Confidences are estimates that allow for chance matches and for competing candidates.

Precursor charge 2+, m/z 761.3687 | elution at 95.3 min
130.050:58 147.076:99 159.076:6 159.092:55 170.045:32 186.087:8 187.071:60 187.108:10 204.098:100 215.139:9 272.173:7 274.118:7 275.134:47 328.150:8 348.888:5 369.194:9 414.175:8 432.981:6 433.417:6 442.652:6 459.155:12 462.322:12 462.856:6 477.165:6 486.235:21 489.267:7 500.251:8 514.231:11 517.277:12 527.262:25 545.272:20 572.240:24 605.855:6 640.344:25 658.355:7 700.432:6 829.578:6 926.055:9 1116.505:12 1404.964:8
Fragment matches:
147.08,y1
204.10,y2
275.13,y3
489.27,y5
159.08,b2
545.27,b5
658.36,b6
130.05,y1-NH3
186.09,y2-H2O
187.07,y2-NH3
414.18,b4-H2O
527.26,b5-H2O
640.34,b6-H2O
1116.51,b10-H2O
517.28,a5
215.14,internal-TI
274.12,internal-SW
477.17,internal-DEMT
159.09,Imm-W
Suggested sequence: TGSWLIDEMTIAGQ - very high, 99%
Modifications: none
Mass error: +3.1 ppm
Intensity explained: 72%
Bonds covered: 7 of 13
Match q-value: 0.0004

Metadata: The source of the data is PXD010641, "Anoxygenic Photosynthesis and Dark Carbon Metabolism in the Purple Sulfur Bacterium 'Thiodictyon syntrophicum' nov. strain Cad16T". The sample material stems from Candidatus Thiodictyon syntrophicum str. Cad16. Sample conditions: strain: Cad16T; genome: GCA_002813775.1; material: cells from in situ dialysis bag culture; medium: autotrophic Pfennig's medium II; setting: Lake Cadagno chemocline, in situ. Enzymatic digestion was performed using trypsin. Instrument: Q Exactive (fragmentation by HCD).